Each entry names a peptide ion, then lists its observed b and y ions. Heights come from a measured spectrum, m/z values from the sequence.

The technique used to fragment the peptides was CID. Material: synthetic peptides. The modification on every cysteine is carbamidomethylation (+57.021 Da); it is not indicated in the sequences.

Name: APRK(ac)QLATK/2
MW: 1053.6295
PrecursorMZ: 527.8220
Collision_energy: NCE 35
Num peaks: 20
169.097 20 b2
248.160 260 y2
312.185 10 b5²⁺
319.198 170 y3
325.198 50 b3
365.727 10 y6²⁺
368.727 100 b6²⁺
404.245 100 b7²⁺
432.282 140 y4
443.777 110 y7²⁺
454.769 100 b8²⁺
492.303 190 y8²⁺
495.304 999 b4
560.340 40 y5
623.362 210 b5
730.446 60 y6
736.446 310 b6
807.484 789 b7
886.547 20 y7
908.531 430 b8

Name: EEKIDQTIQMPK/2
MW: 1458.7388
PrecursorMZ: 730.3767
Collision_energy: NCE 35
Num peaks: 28
244.166 340 y2
259.092 20 b2
375.206 230 y3
387.187 80 b3
422.706 10 b7²⁺
479.248 20 b8²⁺
480.745 20 y8²⁺
500.271 220 b4
503.265 190 y4
537.287 10 y9²⁺
543.277 60 b9²⁺
601.334 799 y10²⁺
608.798 20 b10²⁺
615.298 230 b5
616.349 190 y5
657.324 200 b11²⁺
665.855 729 y11²⁺
717.396 290 y6
743.357 40 b6
844.405 40 b7
845.455 519 y7
957.489 60 b8
960.482 999 y8
1073.566 569 y9
1085.547 130 b9
1201.661 50 y10
1216.588 270 b10
1313.641 30 b11

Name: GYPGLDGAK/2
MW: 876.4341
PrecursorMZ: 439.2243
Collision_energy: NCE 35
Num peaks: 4
221.092 80 b2
329.182 999 y7²⁺
560.304 20 y6
657.357 280 y7

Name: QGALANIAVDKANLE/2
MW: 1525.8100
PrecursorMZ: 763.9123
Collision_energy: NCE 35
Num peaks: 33
257.124 40 b3
261.145 60 y2
370.208 50 b4
375.187 90 y3
430.230 10 y8²⁺
441.246 70 b5
446.225 50 y4
541.304 30 b11²⁺
543.793 20 y10²⁺
555.289 60 b6
574.320 190 y5
576.822 50 b12²⁺
579.312 10 y11²⁺
633.844 390 b13²⁺
635.854 40 y12²⁺
668.373 220 b7
671.372 70 y13²⁺
689.346 629 y6
690.386 849 b14²⁺
699.883 90 y14²⁺
739.410 120 b8
788.415 310 y7
838.478 250 b9
859.452 999 y8
953.505 160 b10
972.536 260 y9
1081.600 70 b11
1086.579 380 y10
1152.637 150 b12
1157.616 280 y11
1266.680 100 b13
1270.700 110 y12
1341.737 20 y13

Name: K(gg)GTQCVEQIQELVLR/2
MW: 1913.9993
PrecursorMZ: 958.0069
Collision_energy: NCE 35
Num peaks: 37
288.203 150 y2
300.167 120 b2
387.271 330 y3
401.214 40 b3
459.211 20 b7²⁺
500.355 480 y4
523.240 30 b8²⁺
529.273 170 b4
564.325 60 y9²⁺
579.782 30 b9²⁺
613.859 40 y10²⁺
629.398 420 y5
643.812 70 b10²⁺
689.304 140 b5
708.333 90 b11²⁺
757.457 999 y6
764.875 80 b12²⁺
788.372 529 b6
808.427 60 y13²⁺
814.409 70 b13²⁺
836.938 70 y14²⁺
870.541 490 y7
917.415 500 b7
998.599 460 y8
1045.473 180 b8
1127.642 909 y9
1158.557 500 b9
1226.710 460 y10
1286.616 180 b10
1386.741 719 y11
1415.658 170 b11
1514.800 220 y12
1528.742 200 b12
1615.847 120 y13
1627.811 330 b13
1672.869 40 y14
1740.895 160 b14

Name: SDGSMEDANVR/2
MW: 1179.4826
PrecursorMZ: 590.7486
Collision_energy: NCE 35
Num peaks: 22
175.119 50 y1
203.066 80 b2
260.088 60 b3
274.187 120 y2
347.120 120 b4
388.230 240 y3
417.692 110 y7²⁺
459.267 270 y4
461.208 60 y8²⁺
478.160 130 b5
489.719 220 y9²⁺
547.233 40 y10²⁺
574.294 669 y5
607.203 80 b6
703.337 999 y6
722.230 90 b7
793.267 60 b8
834.377 589 y7
907.310 30 b9
921.409 110 y8
978.431 230 y9
1006.378 70 b10

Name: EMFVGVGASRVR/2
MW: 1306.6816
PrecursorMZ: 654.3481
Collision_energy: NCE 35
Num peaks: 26
261.090 90 b2
274.187 40 y2
323.193 20 y6²⁺
372.727 30 y7²⁺
401.238 80 y8²⁺
408.159 200 b3
430.288 20 y3
450.772 120 y9²⁺
507.227 40 b4
517.320 50 y4
517.758 40 b10²⁺
524.307 180 y10²⁺
564.249 50 b5
567.292 20 b11²⁺
588.358 80 y5
589.827 999 y11²⁺
645.379 819 y6
663.317 10 b6
720.339 20 b7
744.448 60 y7
791.376 20 b8
801.469 210 y8
900.537 60 y9
1034.509 80 b10
1047.606 30 y10
1133.577 140 b11

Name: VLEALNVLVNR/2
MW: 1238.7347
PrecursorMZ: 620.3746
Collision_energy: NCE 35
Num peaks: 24
175.119 30 y1
213.160 160 b2
289.162 420 y2
300.695 20 y5²⁺
342.202 100 b3
357.716 20 y6²⁺
388.230 999 y3
413.239 200 b4
414.259 40 y7²⁺
449.777 10 y8²⁺
501.314 899 y4
514.298 270 y9²⁺
526.324 549 b5
570.840 170 y10²⁺
600.383 320 y5
640.366 110 b6
714.426 769 y6
739.435 350 b7
827.510 370 y7
852.519 529 b8
898.547 340 y8
951.587 360 b9
1027.589 470 y9
1065.630 80 b10

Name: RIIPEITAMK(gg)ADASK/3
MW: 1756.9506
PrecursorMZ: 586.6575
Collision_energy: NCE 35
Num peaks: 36
234.145 150 y2
246.127 20 y5²⁺
270.192 40 b2
305.182 310 y3
361.732 70 b6²⁺
367.196 90 y6²⁺
383.277 659 b3
412.255 420 b7²⁺
420.209 320 y4
432.716 549 y7²⁺
447.774 100 b8²⁺
468.234 609 y8²⁺
480.329 60 b4
491.246 909 y5
513.294 190 b9²⁺
518.758 669 y9²⁺
575.300 330 y10²⁺
609.372 999 b5
634.363 120 b10²⁺
639.822 20 y11²⁺
669.882 80 b11²⁺
688.348 120 y12²⁺
722.456 899 b6
727.395 280 b12²⁺
733.384 709 y6
744.890 20 y13²⁺
762.914 260 b13²⁺
801.432 140 y14²⁺
806.430 220 b14²⁺
823.504 450 b7
864.424 799 y7
894.541 450 b8
935.461 390 y8
1025.581 280 b9
1036.509 220 y9
1149.593 30 y10

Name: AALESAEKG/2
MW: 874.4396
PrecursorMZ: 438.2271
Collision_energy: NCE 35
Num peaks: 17
143.081 140 b2
204.134 110 y2
256.166 180 b3
333.177 100 y3
367.190 799 y7²⁺
385.208 410 b4
400.711 999 b8²⁺
402.709 100 y8²⁺
404.214 210 y4
472.240 80 b5
491.246 569 y5
543.277 120 b6
620.289 669 y6
672.320 360 b7
733.373 799 y7
800.415 30 b8
804.410 60 y8

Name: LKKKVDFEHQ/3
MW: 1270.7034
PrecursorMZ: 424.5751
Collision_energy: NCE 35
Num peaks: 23
147.076 200 y1
242.186 50 b2
249.692 30 b4²⁺
280.627 10 y4²⁺
284.135 50 y2
299.226 30 b5²⁺
338.140 40 y5²⁺
356.739 170 b6²⁺
370.281 40 b3
387.674 130 y6²⁺
413.178 629 y3
451.722 60 y7²⁺
494.795 50 b8²⁺
498.376 50 b4
515.769 340 y8²⁺
560.246 160 y4
563.324 999 b9²⁺
579.817 150 y9²⁺
597.445 30 b5
675.273 30 y5
712.472 10 b6
774.342 20 y6
902.437 10 y7

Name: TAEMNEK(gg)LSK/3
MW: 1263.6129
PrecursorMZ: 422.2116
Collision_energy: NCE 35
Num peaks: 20
147.113 30 y1
173.092 190 b2
174.118 20 y3²⁺
234.145 150 y2
295.187 20 y4²⁺
302.135 50 b3
347.229 180 y3
359.708 10 y5²⁺
433.175 30 b4
459.703 30 b7²⁺
482.250 110 y7²⁺
516.245 20 b8²⁺
547.218 999 b5
559.761 20 b9²⁺
582.290 190 y9²⁺
589.367 80 y4
676.261 20 b6
718.409 20 y5
832.452 20 y6
918.399 10 b7

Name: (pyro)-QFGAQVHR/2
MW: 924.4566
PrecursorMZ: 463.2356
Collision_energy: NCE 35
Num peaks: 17
175.119 370 y1
259.108 210 b2
270.156 50 y4²⁺
305.675 90 y5²⁺
312.178 999 y2
316.129 320 b3
334.185 330 y6²⁺
376.180 10 b7²⁺
387.166 460 b4
407.720 30 y7²⁺
411.246 899 y3
515.225 370 b5
539.305 609 y4
610.342 40 y5
614.293 230 b6
667.363 80 y6
751.352 320 b7